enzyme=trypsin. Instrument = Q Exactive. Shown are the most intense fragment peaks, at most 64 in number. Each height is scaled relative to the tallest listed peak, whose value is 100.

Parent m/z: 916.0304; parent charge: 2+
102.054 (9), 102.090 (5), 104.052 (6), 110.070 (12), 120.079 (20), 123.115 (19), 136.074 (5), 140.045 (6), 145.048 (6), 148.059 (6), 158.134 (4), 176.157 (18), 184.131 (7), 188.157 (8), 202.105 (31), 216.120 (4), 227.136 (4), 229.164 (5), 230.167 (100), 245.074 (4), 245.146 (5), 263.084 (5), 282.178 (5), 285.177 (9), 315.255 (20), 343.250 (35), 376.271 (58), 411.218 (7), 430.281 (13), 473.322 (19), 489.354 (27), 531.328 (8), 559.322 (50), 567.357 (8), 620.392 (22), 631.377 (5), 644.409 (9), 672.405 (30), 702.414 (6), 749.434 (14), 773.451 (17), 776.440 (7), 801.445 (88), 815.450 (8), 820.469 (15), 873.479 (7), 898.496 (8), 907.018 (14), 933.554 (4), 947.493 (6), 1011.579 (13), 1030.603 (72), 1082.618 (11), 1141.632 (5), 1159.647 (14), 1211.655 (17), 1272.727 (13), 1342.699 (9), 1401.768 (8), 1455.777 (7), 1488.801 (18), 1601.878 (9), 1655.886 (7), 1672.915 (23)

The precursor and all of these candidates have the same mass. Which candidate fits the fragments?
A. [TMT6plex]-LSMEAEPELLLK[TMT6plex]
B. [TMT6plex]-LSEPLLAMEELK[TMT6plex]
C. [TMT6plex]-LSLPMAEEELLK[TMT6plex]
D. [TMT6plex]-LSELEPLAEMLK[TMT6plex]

Candidate D: [TMT6plex]-LSELEPLAEMLK[TMT6plex]. Matched b and y ions stand at 8 for A, 10 for B, 8 for C and 22 for D.

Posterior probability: 99%
What each peak is: 102.054 imm(E), 104.052 imm(M), 230.167 cleaved tag, 282.178 int PLA, 315.255 a1, 343.250 b1, 376.271 y1, 411.218 int EPLA, 430.281 b2, 489.354 y2, 531.328 a3, 559.322 b3, 620.392 y3, 644.409 a4, 672.405 b4, 749.434 y4, 773.451 a5, 801.445 b5, 820.469 y5, 898.496 b6, 907.018 precursor-H2O^2+, 933.554 y6, 1011.579 b7, 1030.603 y7, 1082.618 b8, 1141.632 y8-H2O, 1159.647 y8, 1211.655 b9, 1272.727 y9, 1342.699 b10, 1401.768 y10, 1455.777 b11, 1488.801 y11